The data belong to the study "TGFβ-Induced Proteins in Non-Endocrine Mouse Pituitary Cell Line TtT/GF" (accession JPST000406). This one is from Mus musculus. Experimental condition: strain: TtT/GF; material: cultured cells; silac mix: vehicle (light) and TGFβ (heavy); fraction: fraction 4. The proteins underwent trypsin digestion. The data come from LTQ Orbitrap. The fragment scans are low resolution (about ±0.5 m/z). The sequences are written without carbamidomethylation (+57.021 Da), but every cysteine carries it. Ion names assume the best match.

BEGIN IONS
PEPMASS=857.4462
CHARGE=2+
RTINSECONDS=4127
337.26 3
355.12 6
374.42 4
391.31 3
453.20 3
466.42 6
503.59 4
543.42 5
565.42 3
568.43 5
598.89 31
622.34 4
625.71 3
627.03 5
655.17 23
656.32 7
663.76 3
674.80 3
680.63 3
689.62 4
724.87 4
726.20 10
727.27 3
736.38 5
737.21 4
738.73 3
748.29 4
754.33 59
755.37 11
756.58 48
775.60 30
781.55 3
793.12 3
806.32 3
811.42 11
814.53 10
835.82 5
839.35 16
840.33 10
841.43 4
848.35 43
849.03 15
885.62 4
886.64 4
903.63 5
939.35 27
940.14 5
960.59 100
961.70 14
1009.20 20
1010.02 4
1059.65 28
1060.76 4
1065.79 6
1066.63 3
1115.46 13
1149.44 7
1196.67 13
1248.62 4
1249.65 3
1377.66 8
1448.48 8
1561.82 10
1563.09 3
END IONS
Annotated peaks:
337.26 y3
466.42 y4
565.42 y5
598.89 y11(2+)
655.17 b5
656.32 b5 13C
726.20 a6
736.38 b6-H2O
754.33 b6
755.37 b6 13C
756.58 y13(2+)
775.60 y7
811.42 b7
848.35 precursor-H2O(2+)
885.62 y8-H2O
903.63 y8
939.35 b8
960.59 y9
961.70 y9 13C
1059.65 y10
1060.76 y10 13C
1149.44 b10
1196.67 y11
1248.62 b11
1249.65 b11 13C
1377.66 b12
1448.48 b13
1561.82 b14
Match: SDWEHVGQPIVEALK[+6.0201]
Est. probability: 99%
Intensity explained: 72% | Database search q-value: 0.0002 | Source protein: Gem (Nuclear organelle) associated protein 4 (Gemin4, Q6P6L6) | Precursor neutral mass: 1712.878 Da | Order not shown by the fragments: S1-D2, W3-E4, P9-I10